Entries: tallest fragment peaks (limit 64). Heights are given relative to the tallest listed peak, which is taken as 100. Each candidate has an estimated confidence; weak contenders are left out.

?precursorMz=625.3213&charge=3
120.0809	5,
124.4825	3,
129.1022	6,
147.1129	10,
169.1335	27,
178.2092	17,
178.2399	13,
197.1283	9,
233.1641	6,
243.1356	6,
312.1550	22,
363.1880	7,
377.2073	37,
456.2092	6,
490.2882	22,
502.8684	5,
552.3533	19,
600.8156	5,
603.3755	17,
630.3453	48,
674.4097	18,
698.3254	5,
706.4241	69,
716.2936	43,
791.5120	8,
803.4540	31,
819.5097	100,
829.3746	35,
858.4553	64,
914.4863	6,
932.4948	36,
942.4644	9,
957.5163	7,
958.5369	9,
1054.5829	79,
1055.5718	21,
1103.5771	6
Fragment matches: 129.1022: y1-H2O; 147.1129: y1; 377.2073: y3; 456.2092: internal-PTQE; 490.2882: y4; 603.3755: y5; 674.4097: y6; 716.2936: b6; 803.4540: y7; 829.3746: b7; 914.4863: y8-H2O; 932.4948: y8; 942.4644: b8
Interpretation: MPTQEELLEEALITEK
Assignment confidence: almost certain
Chemical formula: C81H136N18O30S; Calculated mass: 1872.9390 Da; Precursor error: +1.6 ppm; Backbone bonds with an ion: 9 of 15; Observed mass: 1872.942 Da; Stretches of unproven order: M1-E6, T14-E15

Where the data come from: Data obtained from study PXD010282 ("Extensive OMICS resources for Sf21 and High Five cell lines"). Species in the dataset: Spodoptera frugiperda and Trichoplusia ni. Conditions of this sample: strain: High Five; material: cells; extract: tryptic peptides, high pH reversed-phase prefractionated; method: MaxQuant Andromeda peak list, HCD FTMS. The peptides come from proteins digested with trypsin. Note that fragments of known charge are reported as if singly charged.